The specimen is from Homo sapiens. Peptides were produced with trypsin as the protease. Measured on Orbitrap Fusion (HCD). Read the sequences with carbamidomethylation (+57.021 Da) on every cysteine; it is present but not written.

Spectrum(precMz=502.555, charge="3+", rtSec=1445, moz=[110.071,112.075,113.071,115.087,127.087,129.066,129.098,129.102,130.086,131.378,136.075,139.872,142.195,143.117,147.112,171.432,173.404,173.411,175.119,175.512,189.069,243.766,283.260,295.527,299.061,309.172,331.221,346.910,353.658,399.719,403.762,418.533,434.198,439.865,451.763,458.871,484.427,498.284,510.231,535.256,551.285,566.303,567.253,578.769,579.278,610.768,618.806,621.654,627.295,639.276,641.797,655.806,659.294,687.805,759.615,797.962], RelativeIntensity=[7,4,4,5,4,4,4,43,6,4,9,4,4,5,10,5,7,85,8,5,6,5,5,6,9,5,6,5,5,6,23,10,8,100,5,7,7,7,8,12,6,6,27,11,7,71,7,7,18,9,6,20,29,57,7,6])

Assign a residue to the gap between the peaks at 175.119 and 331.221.
That is a gap of 156.102, so it matches arginine (R) (residue mass 156.101).

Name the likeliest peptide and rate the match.
MGPSGGEGM[+15.9949]EPERR
ID confidence: secure, 99%

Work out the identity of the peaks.
175.119 y1; 189.069 b2; 331.221 y2; 439.865 y12+++; 458.871 y13+++; 510.231 y8++; 535.256 y10-CH4SO++; 567.253 y10++; 578.769 y11-CH4SO++; 610.768 y11++; 627.295 y12-CH4SO++; 655.806 y13-CH4SO++; 659.294 y12++; 687.805 y13++